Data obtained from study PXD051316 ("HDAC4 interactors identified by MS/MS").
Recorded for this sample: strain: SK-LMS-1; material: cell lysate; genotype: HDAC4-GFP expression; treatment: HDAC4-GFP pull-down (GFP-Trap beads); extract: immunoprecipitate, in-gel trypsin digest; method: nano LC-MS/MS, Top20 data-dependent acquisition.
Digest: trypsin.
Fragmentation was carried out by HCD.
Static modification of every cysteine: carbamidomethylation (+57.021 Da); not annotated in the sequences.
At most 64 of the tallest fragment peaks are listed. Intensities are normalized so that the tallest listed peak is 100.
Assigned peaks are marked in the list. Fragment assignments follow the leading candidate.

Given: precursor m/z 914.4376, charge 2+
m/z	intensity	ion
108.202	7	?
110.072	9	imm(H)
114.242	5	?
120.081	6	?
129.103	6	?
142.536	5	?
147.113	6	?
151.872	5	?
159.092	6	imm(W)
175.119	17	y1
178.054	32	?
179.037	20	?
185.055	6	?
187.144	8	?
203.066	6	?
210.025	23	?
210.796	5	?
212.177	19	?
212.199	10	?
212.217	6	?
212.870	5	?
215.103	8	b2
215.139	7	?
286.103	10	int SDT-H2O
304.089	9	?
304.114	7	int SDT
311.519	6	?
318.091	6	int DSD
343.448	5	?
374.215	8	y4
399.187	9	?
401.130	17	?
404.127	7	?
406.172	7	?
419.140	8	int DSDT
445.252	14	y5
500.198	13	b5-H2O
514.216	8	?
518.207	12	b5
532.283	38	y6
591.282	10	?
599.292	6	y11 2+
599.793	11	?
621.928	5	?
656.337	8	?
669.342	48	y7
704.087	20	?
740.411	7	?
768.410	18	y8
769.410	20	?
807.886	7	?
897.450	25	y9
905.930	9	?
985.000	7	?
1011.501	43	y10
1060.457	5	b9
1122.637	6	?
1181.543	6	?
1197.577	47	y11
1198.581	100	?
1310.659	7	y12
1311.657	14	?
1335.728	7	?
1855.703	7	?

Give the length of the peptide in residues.
The peptide is 17 residues long.

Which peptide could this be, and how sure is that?
VDSDTIWNEVHSAGAAR (confidence 0.99)